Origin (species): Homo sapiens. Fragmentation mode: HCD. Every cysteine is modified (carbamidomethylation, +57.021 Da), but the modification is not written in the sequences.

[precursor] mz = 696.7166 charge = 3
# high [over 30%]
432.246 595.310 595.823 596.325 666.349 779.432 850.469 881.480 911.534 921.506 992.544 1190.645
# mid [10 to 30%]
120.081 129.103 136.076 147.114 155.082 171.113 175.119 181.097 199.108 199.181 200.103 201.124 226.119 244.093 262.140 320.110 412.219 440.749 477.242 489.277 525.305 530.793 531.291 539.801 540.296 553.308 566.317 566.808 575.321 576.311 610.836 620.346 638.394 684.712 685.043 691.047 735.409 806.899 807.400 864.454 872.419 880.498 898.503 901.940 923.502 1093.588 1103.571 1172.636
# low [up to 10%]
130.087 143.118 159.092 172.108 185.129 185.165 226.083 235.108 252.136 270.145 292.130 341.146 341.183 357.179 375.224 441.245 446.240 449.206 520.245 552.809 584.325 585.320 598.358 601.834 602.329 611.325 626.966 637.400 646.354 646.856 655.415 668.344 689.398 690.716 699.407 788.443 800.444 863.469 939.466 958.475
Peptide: (ac)-VMRIINEPTAAAIAYGLDK, probability 90%
Calculated mass: 2087.1085 Da
Error: +9.3 ppm
Matched intensity: 54%
Bond coverage: 12 of 18
Source protein: Endoplasmic reticulum chaperone BiP (HSPA5, P11021)
Residues: 195-213
Protein's organism: Homo sapiens
Observed mass: 2087.128 Da
Residues whose order the peaks leave open: V1-E7
Peak identities:
147.114  y1
262.140  y2
375.224  y3
432.246  y4
595.310  y5
666.349  y6
779.432  y7
850.469  y8
921.506  y9
992.544  y10
1093.588  y11
1190.645  y12
595.823  y12++
129.103  y1-H2O
130.087  y1-NH3
1172.636  y12-H2O
611.325  b11-NH3++
143.118  internal GL-CO
171.113  internal GL
181.097  internal PT-H2O
185.129  internal AI
199.108  internal PT
226.083  internal NE-H2O
235.108  internal AY
244.093  internal NE
252.136  internal PTA-H2O
270.145  internal PTA
292.130  internal AYG
341.146  internal NEP
341.183  internal PTAA
357.179  internal INE
412.219  internal PTAAA
449.206  internal YGLD
525.305  internal PTAAAI
136.076  immonium Y
596.325  y12++ isotope